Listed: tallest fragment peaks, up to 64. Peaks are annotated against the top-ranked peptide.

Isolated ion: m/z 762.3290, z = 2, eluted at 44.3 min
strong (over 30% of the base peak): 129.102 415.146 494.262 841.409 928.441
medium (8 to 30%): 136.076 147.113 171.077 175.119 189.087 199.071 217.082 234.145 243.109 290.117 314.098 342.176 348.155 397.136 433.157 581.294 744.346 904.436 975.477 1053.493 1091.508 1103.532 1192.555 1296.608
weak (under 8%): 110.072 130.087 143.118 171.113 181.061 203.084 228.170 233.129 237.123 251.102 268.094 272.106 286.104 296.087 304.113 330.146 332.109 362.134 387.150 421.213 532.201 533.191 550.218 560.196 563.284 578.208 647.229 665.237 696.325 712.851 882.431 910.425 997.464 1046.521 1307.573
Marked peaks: y1-H2O+ 129.102, y1-NH3+ 130.087, immonium Y 136.076, y1+ 147.113, a2+ 189.087, b2-H2O+ 199.071, b2+ 217.082, y2+ 234.145, int YS 251.102, a3+ 304.113, b3-H2O+ 314.098, int YSP-H2O 330.146, b3+ 332.109, int YSP 348.155, b4-H2O+ 415.146, y7++ 421.213, b4+ 433.157, y4+ 494.262, y5-H2O+ 563.284, b5-H2O+ 578.208, y5+ 581.294, b6-H2O+ 665.237, y7+ 841.409, y8-H2O+ 910.425, y8+ 928.441, y9+ 1091.508, y10+ 1192.555, y11+ 1307.573
Candidate sequences:
  ESDTYSPYSPYSK	0.99
Modified residues: none; Elemental formula: C68H94N14O26; Theoretical neutral mass: 1522.6464 Da; Explained intensity: 66%; Cleavages seen: 9 of 12; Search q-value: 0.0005; Taxon: Ectocarpus siliculosus; Precursor neutral mass: 1522.643 Da

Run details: Sample species: Ectocarpus siliculosus. Conditions of this sample: strain: Ec32; material: histones from isolated nuclei; extract: acid-extracted histones, SDS-PAGE gel band, protease digest. The proteins had been digested by trypsin. Tandem mass spectra were obtained on Q Exactive HF-X by means of HCD fragmentation.